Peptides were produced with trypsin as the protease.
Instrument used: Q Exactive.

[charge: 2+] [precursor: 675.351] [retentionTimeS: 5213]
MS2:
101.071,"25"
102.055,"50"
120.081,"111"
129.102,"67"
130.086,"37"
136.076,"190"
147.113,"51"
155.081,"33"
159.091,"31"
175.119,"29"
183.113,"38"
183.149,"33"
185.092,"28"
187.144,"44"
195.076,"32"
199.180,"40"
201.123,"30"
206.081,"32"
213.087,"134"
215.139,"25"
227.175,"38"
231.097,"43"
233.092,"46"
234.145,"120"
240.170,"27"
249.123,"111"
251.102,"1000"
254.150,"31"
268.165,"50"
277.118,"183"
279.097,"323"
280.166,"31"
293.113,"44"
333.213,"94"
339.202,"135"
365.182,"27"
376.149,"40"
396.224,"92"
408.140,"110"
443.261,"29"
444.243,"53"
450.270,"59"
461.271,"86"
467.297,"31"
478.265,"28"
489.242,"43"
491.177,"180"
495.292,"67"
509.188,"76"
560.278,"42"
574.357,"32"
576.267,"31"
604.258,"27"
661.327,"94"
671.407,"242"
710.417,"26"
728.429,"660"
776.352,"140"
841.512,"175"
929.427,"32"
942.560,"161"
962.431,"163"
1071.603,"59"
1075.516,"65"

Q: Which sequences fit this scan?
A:
1. DYETLGPLQVSK 99%

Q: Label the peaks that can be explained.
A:
- a2, 251.102
- y7, 728.429
- b2, 279.097
- y6, 671.407
- imm. Y, 136.076
- b4-H2O, 491.177
- y8, 841.512
- y9, 942.560
- b7, 776.352
- int(PLQ), 339.202
- int(ET-H2O), 213.087
- y2, 234.145
- b3, 408.140
- y3, 333.213
- int(GPLQ), 396.224
- y4, 461.271
- b4, 509.188
- y1-H2O, 129.102
- y10, 1071.603
- y4-NH3, 444.243
- y1, 147.113
- int(LGP), 268.165
- imm. E, 102.055
- int(YE), 293.113
- int(TL-CO), 187.144
- int(ET), 231.097
- y1-NH3, 130.086
- int(GP), 155.081
- y5, 574.357
- y4-H2O, 443.261
- b5-H2O, 604.258
- y7-H2O, 710.417
- int(TL), 215.139
- imm. Q, 101.071
Likely also present: FEIWDTAGQER, 2+, precursor 676.32. Ions: y1 175.119, b2 277.118, y4 489.242, y5 560.278, y6 661.327, y8 962.431, y9 1075.516